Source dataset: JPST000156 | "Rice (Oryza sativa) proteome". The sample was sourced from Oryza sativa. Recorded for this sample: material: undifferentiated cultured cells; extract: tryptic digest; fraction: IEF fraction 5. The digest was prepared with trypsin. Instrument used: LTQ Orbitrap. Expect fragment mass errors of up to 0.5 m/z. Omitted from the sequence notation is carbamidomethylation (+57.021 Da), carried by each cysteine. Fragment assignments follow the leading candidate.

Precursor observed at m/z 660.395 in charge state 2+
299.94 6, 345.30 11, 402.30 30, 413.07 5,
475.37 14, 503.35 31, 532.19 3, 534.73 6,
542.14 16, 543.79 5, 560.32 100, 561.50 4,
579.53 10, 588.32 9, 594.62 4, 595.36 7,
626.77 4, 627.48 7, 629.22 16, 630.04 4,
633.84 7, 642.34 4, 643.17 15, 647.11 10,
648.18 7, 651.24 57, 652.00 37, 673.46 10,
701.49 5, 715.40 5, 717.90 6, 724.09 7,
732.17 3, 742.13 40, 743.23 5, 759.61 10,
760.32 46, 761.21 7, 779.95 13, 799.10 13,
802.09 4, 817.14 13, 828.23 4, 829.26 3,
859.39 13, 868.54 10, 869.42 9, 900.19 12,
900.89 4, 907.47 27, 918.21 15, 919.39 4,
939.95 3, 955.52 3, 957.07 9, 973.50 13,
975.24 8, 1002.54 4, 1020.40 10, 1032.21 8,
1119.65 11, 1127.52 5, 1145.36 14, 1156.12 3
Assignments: y3 +GIR = 345.30, y4 +G = 402.30, y5 +T = 503.35, y7 +LG = 673.46, y8 +S = 760.32, y9 +F = 907.47, y10 +L = 1020.40, y11 +V = 1119.65, b3 +TVV = 299.94, b4 +L = 413.07, b6 +FS = 647.11, b12 = 1145.36, y10-H2O = 1002.54, b6-H2O = 629.22, b12-H2O = 1127.52, a5 = 532.19, b5-H2O or y6-H2O = 542.14, y6 or b5 = 560.32, p-H2O++ = 651.24, b6-H2O M+1 = 630.04, y8 M+1 = 761.21
Top hit: TVVLFSLGTGGIR (prob. 99%)
Calculated monoisotopic mass: 1318.7609 Da; Bond coverage: 9 of 12; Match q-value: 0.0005; Protein: Os01g0642900 protein (Os01g0642900, A0A0P0V5X6); Protein positions: 112-124; Taxon: Oryza sativa; Order not shown by the fragments: T1-V2, L7-G8, G11-I12